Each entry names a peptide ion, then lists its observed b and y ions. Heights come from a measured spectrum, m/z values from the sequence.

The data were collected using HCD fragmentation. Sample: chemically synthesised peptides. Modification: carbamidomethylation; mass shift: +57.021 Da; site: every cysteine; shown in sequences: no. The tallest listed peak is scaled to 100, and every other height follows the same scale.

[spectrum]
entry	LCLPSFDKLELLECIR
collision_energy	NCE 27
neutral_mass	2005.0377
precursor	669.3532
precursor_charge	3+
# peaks
175.12	1.8 = y1
274.12	47.4 = b2
288.20	0.6 = y2
345.68	0.6 = y5++
387.21	10.9 = b3
402.23	0.4 = y6++
448.23	2.9 = y3
481.24	0.1 = b8++
484.26	0.2 = b4
523.29	0.2 = y8++
537.79	0.3 = b9++
577.28	8.2 = y4
587.34	1.4 = y9++
602.31	1.2 = b10++
644.85	1.2 = y10++
658.85	0.6 = b11++
690.36	7.3 = y5
715.39	0.2 = b12++
718.38	2.8 = y11++
761.90	5.8 = y12++
779.91	0.1 = b13++
803.44	6.4 = y6
810.43	100.0 = y13++
833.39	0.5 = b7
866.97	40.6 = y14++
932.49	6.2 = y7
946.98	6.5 = y15++
961.48	0.5 = b8
1045.57	4.1 = y8
1074.57	0.3 = b9
1173.67	1.8 = y9
1203.61	0.8 = b10
1288.69	1.0 = y10
1316.69	0.5 = b11
1435.76	0.3 = y11
1522.79	0.3 = y12
1619.85	0.2 = y13

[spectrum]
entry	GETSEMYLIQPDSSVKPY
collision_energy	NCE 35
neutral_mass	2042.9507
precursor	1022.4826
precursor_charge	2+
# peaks
182.08	3.5 = y1
187.07	27.8 = b2
279.13	100.0 = y2
288.12	22.0 = b3
375.15	5.9 = b4
407.23	67.2 = y3
504.19	10.9 = b5
506.30	3.5 = y4
593.33	4.1 = y5
635.23	9.0 = b6
680.36	17.5 = y6
795.39	3.1 = y7
798.30	12.1 = b7
892.44	57.4 = y8
911.38	12.1 = b8
1020.50	9.2 = y9
1024.47	3.3 = b9
1133.58	19.2 = y10
1152.52	1.6 = b10
1246.67	15.2 = y11
1409.73	12.7 = y12
1540.77	6.6 = y13
1669.81	2.3 = y14
1756.85	1.5 = y15

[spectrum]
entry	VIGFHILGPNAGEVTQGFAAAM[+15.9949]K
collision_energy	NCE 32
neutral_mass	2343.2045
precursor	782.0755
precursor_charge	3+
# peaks
147.11	10.5 = y1
213.16	24.7 = b2
270.18	5.0 = b3
294.15	34.6 = y2
327.67	0.8 = y6++
365.19	43.1 = y3
417.25	1.9 = b4
420.21	4.5 = y8++
436.22	38.5 = y4
467.78	3.2 = b9++
470.73	6.5 = y9++
507.26	36.8 = y5
520.27	1.2 = y10++
524.80	16.7 = b10++
554.31	31.3 = b5
560.32	25.3 = b11++
588.83	21.2 = b12++
613.30	0.8 = y12++
653.35	18.8 = b13++
654.33	23.1 = y6
667.39	50.1 = b6
702.89	2.3 = b14++
711.35	100.0 = y7
753.41	5.7 = b15++
780.48	49.2 = b7
817.44	1.1 = b16++
837.50	34.7 = b8
839.41	23.2 = y8
839.42	23.2 = y17++
845.95	5.6 = b17++
919.48	0.9 = b18++
934.55	1.1 = b9
940.46	65.8 = y9
964.49	7.6 = y19++
990.52	0.8 = b20++
1039.52	18.1 = y10
1048.59	18.1 = b10
1066.53	2.6 = y21++
1119.63	16.1 = b11
1168.57	3.4 = y11
1176.65	15.6 = b12
1225.59	7.3 = y12
1296.63	1.0 = y13
1305.69	37.3 = b13
1404.76	8.8 = b14
1505.81	1.8 = b15

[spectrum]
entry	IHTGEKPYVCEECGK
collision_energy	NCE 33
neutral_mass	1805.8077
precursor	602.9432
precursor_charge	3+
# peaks
147.11	7.9 = y1
204.13	12.4 = y2
251.15	100.0 = b2
352.20	9.1 = b3
364.16	26.2 = y3
382.21	2.1 = b7++
391.64	4.1 = y6++
441.18	2.0 = y7++
463.74	2.3 = b8++
493.21	13.3 = y4
513.27	4.4 = b9++
538.26	5.1 = b5
571.24	16.5 = y9++
593.29	1.2 = b10++
622.25	15.1 = y5
635.28	15.0 = y10++
657.81	1.5 = b11++
666.36	3.1 = b6
699.81	1.4 = y11++
728.32	14.8 = y12++
778.84	70.7 = y13++
782.28	56.0 = y6
830.86	1.3 = b14++
847.37	5.7 = y14++
881.35	31.9 = y7
926.47	1.0 = b8
1025.54	2.2 = b9
1044.41	14.2 = y8
1141.47	82.5 = y9
1269.56	3.2 = y10
1455.62	1.0 = y12

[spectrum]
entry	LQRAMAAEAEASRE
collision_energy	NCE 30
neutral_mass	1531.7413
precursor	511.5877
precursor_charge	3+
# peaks
148.06	40.3 = y1
242.15	5.4 = b2
304.16	8.2 = y2
336.19	11.6 = b6++
371.71	6.8 = b7++
391.19	38.3 = y3
398.25	5.8 = b3
436.23	25.3 = b8++
462.23	100.0 = y4
469.29	9.8 = b4
471.74	7.4 = b9++
591.27	95.4 = y5
600.33	21.3 = b5
646.31	8.3 = y12++
662.31	90.4 = y6
671.37	48.0 = b6
693.35	4.6 = b13++
710.34	6.2 = y13++
742.40	61.7 = b7
791.35	32.9 = y7
862.39	10.9 = y8
871.45	51.8 = b8
942.48	16.3 = b9

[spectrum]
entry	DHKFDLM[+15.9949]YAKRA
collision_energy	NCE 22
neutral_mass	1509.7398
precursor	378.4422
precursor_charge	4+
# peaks
246.16	0.2 = y2
253.09	0.9 = b2
264.63	0.4 = b4++
301.81	0.1 = b7+++
304.68	0.1 = y5++
322.15	1.7 = b5++
374.25	1.8 = y3
377.53	0.7 = y9+++
378.20	1.9 = y6++
378.69	100.0 = b6++
381.19	0.4 = b3
420.23	1.4 = y10+++
434.74	2.7 = y7++
445.29	0.5 = y4
452.21	0.7 = b7++
465.91	1.3 = y11+++
474.57	0.1 = b11+++
492.25	2.1 = y8++
528.26	0.4 = b4
533.74	0.5 = b8++
565.79	0.5 = y9++
608.35	0.4 = y5

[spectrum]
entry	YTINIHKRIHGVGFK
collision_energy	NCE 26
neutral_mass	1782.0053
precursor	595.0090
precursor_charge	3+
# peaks
147.11	20.0 = y1
265.12	22.9 = b2
457.27	4.6 = y8++
492.25	2.5 = b4
521.32	11.5 = y9++
589.85	18.1 = y10++
646.39	10.5 = y11++
703.41	54.5 = y12++
745.42	9.0 = b13++
759.95	100.0 = y13++
810.48	43.7 = y14++
818.96	21.8 = b14++

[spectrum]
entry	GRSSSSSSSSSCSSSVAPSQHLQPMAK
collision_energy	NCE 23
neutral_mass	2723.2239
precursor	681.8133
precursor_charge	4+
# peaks
218.15	1.4 = y2
368.66	3.5 = b8++
412.18	4.9 = b9++
446.24	13.5 = y4
455.70	6.5 = b10++
475.23	3.3 = b5
499.21	7.8 = b11++
562.26	8.0 = b6
568.80	40.7 = y10++
574.30	3.7 = y5
576.61	21.6 = y16+++
579.23	12.2 = b12++
604.32	54.9 = y11++
605.62	10.4 = y17+++
622.74	10.2 = b13++
634.63	8.6 = y18+++
649.29	17.2 = b7
653.85	36.5 = y12++
663.64	5.6 = y19+++
666.26	3.6 = b14++
692.65	2.7 = y20+++
697.37	61.8 = y13++
709.78	6.1 = b15++
736.32	19.0 = b8
740.88	77.9 = y14++
759.31	2.8 = b16++
784.40	100.0 = y15++
794.83	3.7 = b17++
823.35	24.7 = b9
837.71	4.1 = y25+++
864.41	59.5 = y16++
907.93	39.4 = y17++
910.39	19.6 = b10
951.45	12.5 = y18++
994.96	11.0 = y19++
997.42	16.3 = b11
1136.59	13.5 = y10
1157.45	5.6 = b12
1207.63	4.2 = y11

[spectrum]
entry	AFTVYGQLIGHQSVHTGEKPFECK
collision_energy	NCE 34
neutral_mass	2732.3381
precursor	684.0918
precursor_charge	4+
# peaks
147.11	33.8 = y1
219.11	41.4 = b2
270.14	7.2 = y6+++
307.14	46.7 = y2
320.16	22.6 = b3
548.26	7.8 = y9++
594.31	19.5 = b11++
680.31	54.2 = y5
685.35	100.0 = b19+++
718.02	11.2 = y19+++
767.37	16.5 = b7
772.38	22.7 = y20+++
773.87	11.5 = y13++
808.40	10.9 = y6
842.40	15.6 = y14++
870.91	33.1 = y15++
927.45	30.2 = y16++
983.99	8.9 = y17++
994.47	15.3 = y8
1076.53	23.3 = y19++
1095.51	17.6 = y9
1158.07	12.5 = y20++
1207.60	6.8 = y21++
1232.57	12.5 = y10

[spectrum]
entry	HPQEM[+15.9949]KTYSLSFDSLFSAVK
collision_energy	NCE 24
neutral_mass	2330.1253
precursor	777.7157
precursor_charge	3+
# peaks
147.11	23.2 = y1
235.12	49.9 = b2
246.18	9.3 = y2
317.22	5.4 = y3
384.18	6.4 = b6++
404.25	18.4 = y4
434.70	13.1 = b7++
492.22	4.7 = b4
516.23	21.8 = b8++
551.32	14.5 = y5
559.75	15.4 = b9++
616.29	32.7 = b10++
639.26	7.6 = b5
659.81	18.9 = b11++
732.37	100.0 = y13++
733.34	13.0 = b12++
751.43	30.5 = y7
767.35	10.4 = b6
790.86	21.5 = b13++
834.37	7.1 = b14++
866.46	38.5 = y8
890.91	11.8 = b15++
920.46	6.4 = y16++
1013.53	42.6 = y9
1049.01	15.5 = y18++
1097.54	28.1 = y19++
1100.56	73.6 = y10
1213.65	20.6 = y11
1300.68	24.7 = y12
1463.74	8.1 = y13